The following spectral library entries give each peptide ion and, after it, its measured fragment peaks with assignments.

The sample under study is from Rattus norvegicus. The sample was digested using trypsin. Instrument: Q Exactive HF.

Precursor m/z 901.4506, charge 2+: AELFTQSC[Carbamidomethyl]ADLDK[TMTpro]
110.071:5
119.082:6
120.081:27 = F immonium
138.055:8
155.081:5
173.092:20 = a2
201.087:82 = b2
212.103:5 = TQ-H2O internal
216.098:4 = QS internal
221.129:4 = FT-CO internal
230.114:15 = TQ internal
230.170:13
231.113:8 = FT-H2O internal
233.165:13 = LF-CO internal
243.134:5 = EL internal
248.070:4 = SC[Carbamidomethyl] internal
249.123:13 = FT internal
257.112:4
261.160:11 = LF internal
286.176:5 = a3
302.133:6
305.214:13 = intact tag
314.171:61 = b3
317.146:7 = TQS internal
323.225:11
344.197:10 = LFT-H2O internal
347.102:5 = C[Carbamidomethyl]AD internal
359.102:5
359.171:6 = FTQ-H2O internal
362.207:8 = LFT internal
377.182:6 = FTQ internal
388.288:12
397.208:5
418.195:4
430.139:5
433.245:11 = a4
434.134:5 = SC[Carbamidomethyl]AD internal
451.320:86 = y1
455.229:5
461.239:8 = b4
473.239:4
525.266:4
534.296:5 = a5
544.277:8 = b5-H2O
562.286:7 = b5
566.347:71 = y2
611.806:6 = y8-H2O++
672.335:5 = b6-H2O
679.431:63 = y3
794.458:73 = y4
830.422:4
865.495:63 = y5
883.391:6
1008.500:4 = y6-NH3
1025.526:59 = y6
1094.547:8 = y7-H2O
1112.559:100 = y7
1222.605:7 = y8-H2O
1223.591:20 = y8-NH3
1240.618:24 = y8
1323.646:4
1323.656:5 = y9-H2O
1341.665:35 = y9
1488.733:6 = y10
Estimated probability: 0.99

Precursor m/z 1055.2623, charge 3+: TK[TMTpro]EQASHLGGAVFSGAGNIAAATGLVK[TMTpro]
110.071:15 = H immonium
138.055:33
168.065:9
186.076:7
204.086:21
230.170:10
451.320:52 = y1
534.357:7 = b2
550.388:31 = y2
663.400:8 = b3
663.473:11 = y3
720.494:42 = y4
791.458:10 = b4
821.541:46 = y5
862.495:16 = b5
892.578:43 = y6
949.528:24 = b6
963.616:42 = y7
1034.653:52 = y8
1058.591:27 = a7
1068.576:19 = b7-H2O
1086.586:47 = b7
1147.737:11 = y9
1171.676:13 = a8
1199.670:47 = b8
1256.692:22 = b9
1313.713:40 = b10
1318.802:12 = y11
1356.755:20 = a11
1384.750:88 = b11
1446.862:8 = y13
1455.825:19 = a12
1465.802:7 = b12-H2O
1483.819:77 = b12
1533.893:10 = y14
1602.891:9 = a13
1630.886:38 = b13
1680.963:8 = y15
1699.907:17 = b14-H2O
1717.919:19 = b14
1756.928:10 = b15-H2O
1774.939:18 = b15
1817.983:8 = a16
1845.977:31 = b16
1902.999:20 = b17
1972.020:10
1989.047:15 = a18
1999.027:12 = b18-H2O
2017.040:100 = b18
2084.107:9
2102.130:18 = a19
2112.111:8 = b19-H2O
2130.125:49 = b19
2183.139:9 = b20-H2O
2201.163:39 = b20
2254.177:6 = b21-H2O
2272.200:23 = b21
2343.228:12 = b22
3003.644:13
3007.655:29
3145.760:10
3163.785:25 = prec
3894.082:9
4097.162:8
Estimated probability: 0.99

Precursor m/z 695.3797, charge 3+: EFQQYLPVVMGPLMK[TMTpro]
120.081:8 = F immonium
136.076:7 = Y immonium
147.076:6
155.081:18 = GP internal
169.133:15 = PV-CO internal
183.149:27 = LP-CO internal
197.128:15 = PV internal
203.121:3
211.144:16 = LP internal
230.170:6
231.113:7
240.098:5
240.171:3
244.129:27
249.123:5 = a2
257.124:8 = QQ internal
259.108:7 = b2-H2O
268.166:10 = GPL internal
276.134:7 = FQ internal
286.122:6 = MGP internal
292.130:4 = QY internal
296.197:13 = PVV internal
305.214:6 = intact tag
371.211:5
387.166:15 = b3-H2O
388.288:5
403.161:6
404.193:8 = FQQ internal
405.176:4 = b3
405.214:4 = QYL internal
411.738:4
451.320:85 = y1
515.225:11 = b4-H2O
533.236:7 = b4
555.310:6
564.404:7
581.358:3
582.360:100 = y2
663.472:5
668.305:3
678.289:18 = b5-H2O
681.389:6
709.384:10
764.361:3
780.457:4
781.388:3 = a6
781.460:10
791.372:6 = b6-H2O
792.364:7 = b6-NH3
792.497:58 = y4
809.383:27 = b6
822.468:20
849.518:43 = y5
880.529:8
906.437:7 = b7
935.552:19
980.559:16 = y6
1005.504:10 = b8
1048.637:9
1079.626:4 = y7
1104.574:4 = b9
1137.628:5
1147.705:3
1275.747:4 = y9
Estimated probability: 0.99

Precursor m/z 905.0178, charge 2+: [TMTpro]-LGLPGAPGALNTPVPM
110.071:3
120.081:13
136.076:3
155.082:6 = PG internal
169.134:11 = PV-CO internal
175.119:4
181.097:4 = TP-H2O internal
197.128:7 = PV internal
199.108:4 = TP internal
216.098:7 = NT internal
226.119:13 = PGA internal
228.134:3 = LN internal
230.170:5
247.111:96 = y2
280.166:3 = TPV-H2O internal
298.175:3 = TPV internal
305.214:7 = intact tag
311.208:5
329.182:4 = LNT internal
339.204:8 = LPGA internal
348.257:3
362.236:3
388.288:3
390.304:4 = a1
418.299:18 = b1
436.219:3
440.283:4
443.232:3 = y4
449.268:16
451.230:4 = PGAPGA internal
451.320:9
453.246:10 = PGALN internal
475.320:17 = b2
534.357:12
536.284:7
538.352:8
544.341:4
554.294:7 = PGALNT internal
560.409:12 = a3
562.352:40
564.314:6
588.404:72 = b3
643.411:4
659.405:4
678.358:4
730.481:9
733.386:3
742.479:24 = b5
748.454:8
750.411:6
758.474:29
779.406:3
785.521:17 = a6
813.515:100 = b6
877.547:12
967.590:8 = b8
1010.632:4 = a9
1038.627:21 = b9
1122.583:4
1151.712:13 = b10
1265.756:8 = b11
1322.797:3
1348.793:6 = b12-H2O
1366.802:10 = b12
Estimated probability: 0.99